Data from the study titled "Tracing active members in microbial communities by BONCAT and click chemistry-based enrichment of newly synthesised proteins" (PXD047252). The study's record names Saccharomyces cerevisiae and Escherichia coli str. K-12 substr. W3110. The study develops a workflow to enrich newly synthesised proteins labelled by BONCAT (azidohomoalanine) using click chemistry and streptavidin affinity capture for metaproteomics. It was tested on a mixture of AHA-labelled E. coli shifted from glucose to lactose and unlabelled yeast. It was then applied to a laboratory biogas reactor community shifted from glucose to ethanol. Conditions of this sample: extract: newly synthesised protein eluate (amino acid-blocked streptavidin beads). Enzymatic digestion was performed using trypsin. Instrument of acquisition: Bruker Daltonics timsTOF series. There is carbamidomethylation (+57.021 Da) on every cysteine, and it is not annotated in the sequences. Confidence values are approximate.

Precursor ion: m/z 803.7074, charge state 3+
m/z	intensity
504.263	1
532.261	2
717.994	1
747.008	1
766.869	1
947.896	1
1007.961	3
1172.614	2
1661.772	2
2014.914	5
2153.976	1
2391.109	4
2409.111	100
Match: GISHHTDETGSDAWREDGLVAR
Match probability: 0.90
Mods: none | Elemental formula: C100H153N33O37 | Matched intensity: 96% | Backbone bonds with an ion: 8 of 21 | Protein match: Delta-aminolevulinic acid dehydratase (hemB, P0ACB2) | Protein positions: 80-101 | Protein's organism: Escherichia coli | Stretches of unproven order: G1-I2, T6-D7, T9-D12, A13-D17, G18-R22
Peak identities: 1172.614 y10, 766.869 y14^2, 1661.772 y15 +E, 2014.914 y18 +HTD, 1007.961 y18^2, 717.994 y19^3 +H, 747.008 y20^3 +S, 532.261 b5, 947.896 b17^2, 504.263 a5, 2409.111 p